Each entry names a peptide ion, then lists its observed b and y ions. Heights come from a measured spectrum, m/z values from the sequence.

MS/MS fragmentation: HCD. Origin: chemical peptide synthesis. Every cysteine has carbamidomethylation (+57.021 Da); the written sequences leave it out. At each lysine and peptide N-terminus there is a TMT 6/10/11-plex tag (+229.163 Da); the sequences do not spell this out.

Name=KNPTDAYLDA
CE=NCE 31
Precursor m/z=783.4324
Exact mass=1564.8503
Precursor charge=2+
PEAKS
205.082 / 0.03 y2
318.166 / 0.02 y3
507.803 / 1.00 b5 2+
543.321 / 0.50 b6 2+
587.428 / 0.04 b1
624.853 / 0.85 b7 2+
681.395 / 0.43 b8 2+
701.471 / 0.05 b2
738.909 / 0.67 b9 2+
1014.598 / 0.03 b5
1085.635 / 0.03 b6
1248.699 / 0.03 b7

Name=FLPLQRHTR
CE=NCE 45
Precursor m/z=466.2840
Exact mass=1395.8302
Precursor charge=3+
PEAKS
175.119 / 0.52 y1
207.116 / 0.03 y3 2+
276.167 / 0.12 y2
285.167 / 0.05 y4 2+
349.196 / 0.01 y5 2+
377.239 / 1.00 b1
405.738 / 0.01 y6 2+
413.226 / 0.18 y3
454.265 / 0.07 y7 2+
490.323 / 0.93 b2
492.813 / 0.02 b6 2+
510.807 / 0.02 y8 2+
700.460 / 0.05 b4
810.469 / 0.01 y6
828.518 / 0.02 b5
907.522 / 0.03 y7

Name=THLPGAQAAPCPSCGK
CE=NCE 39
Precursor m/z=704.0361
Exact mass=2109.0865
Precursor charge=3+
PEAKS
291.184 / 0.06 b3 2+
297.168 / 0.03 y3 2+
331.218 / 0.07 b1
339.710 / 0.03 b4 2+
340.684 / 0.02 y4 2+
368.221 / 0.26 b5 2+
376.276 / 0.08 y1
389.210 / 0.24 y5 2+
403.740 / 0.33 b6 2+
433.297 / 0.24 y2
467.769 / 1.00 b7 2+
468.277 / 0.91 b2
469.225 / 0.09 y6 2+
503.288 / 0.48 b8 2+
517.752 / 0.10 y7 2+
538.806 / 0.08 b9 2+
553.270 / 0.01 y8 2+
581.361 / 0.97 b3
593.328 / 0.21 y3
680.360 / 0.18 y4
735.435 / 0.05 b5
759.390 / 0.03 b13 2+
777.413 / 0.95 y5
806.472 / 0.17 b6
934.531 / 0.08 b7
937.443 / 0.10 y6
1005.568 / 0.10 b8
1034.496 / 0.38 y7
1076.605 / 0.08 b9
1105.533 / 0.03 y8
1176.570 / 0.01 y9

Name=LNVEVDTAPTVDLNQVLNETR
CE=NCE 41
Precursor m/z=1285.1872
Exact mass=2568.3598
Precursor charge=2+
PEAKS
175.119 / 0.21 y1
276.167 / 0.30 y2
343.254 / 0.59 b1
405.209 / 0.05 y3
457.297 / 1.00 b2
519.252 / 0.08 y4
556.366 / 0.34 b3
632.336 / 0.09 y5
685.408 / 0.62 b4
731.405 / 0.06 y6
784.477 / 0.14 b5
859.463 / 0.04 y7
899.504 / 0.39 b6
973.506 / 0.04 y8
1000.551 / 0.12 b7
1071.588 / 0.14 b8
1086.590 / 0.34 y9
1201.617 / 0.03 y10
1269.689 / 0.01 b10
1300.686 / 0.01 y11
1401.733 / 0.01 y12
1498.786 / 0.07 y13
1569.823 / 0.02 y14
1670.871 / 0.05 y15
1785.898 / 0.01 y16

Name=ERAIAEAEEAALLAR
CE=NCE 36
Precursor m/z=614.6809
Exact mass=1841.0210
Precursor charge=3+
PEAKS
175.119 / 0.65 y1
246.156 / 0.13 y2
258.161 / 0.20 b2 2+
293.679 / 0.10 b3 2+
350.221 / 0.08 b4 2+
359.240 / 0.17 y3
385.740 / 0.11 b5 2+
450.261 / 0.65 b6 2+
472.324 / 0.20 y4
485.780 / 0.26 b7 2+
515.314 / 0.02 b2
543.361 / 0.39 y5
550.301 / 0.53 b8 2+
586.351 / 0.01 b3
614.822 / 0.87 b9 2+
650.341 / 0.97 b10 2+
685.859 / 1.00 b11 2+
699.435 / 0.02 b4
742.401 / 0.28 b12 2+
743.441 / 0.41 y7
770.472 / 0.03 b5
798.943 / 0.04 b13 2+
834.462 / 0.04 b14 2+
872.484 / 0.23 y8
899.515 / 0.08 b6
943.521 / 0.23 y9
970.552 / 0.04 b7
1072.563 / 0.06 y10
1099.594 / 0.03 b8
1143.600 / 0.08 y11
1228.637 / 0.01 b9
1256.684 / 0.02 y12
1327.722 / 0.02 y13
1370.711 / 0.02 b11

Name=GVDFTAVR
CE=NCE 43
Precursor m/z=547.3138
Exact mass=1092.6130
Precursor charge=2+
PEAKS
175.119 / 0.89 y1
274.187 / 0.07 y2
287.192 / 0.17 b1
345.224 / 0.07 y3
386.260 / 0.16 b2
446.272 / 0.06 y4
501.287 / 1.00 b3
593.341 / 0.77 y5
648.355 / 0.42 b4
708.367 / 0.09 y6
749.403 / 0.44 b5
807.436 / 0.04 y7
820.440 / 0.30 b6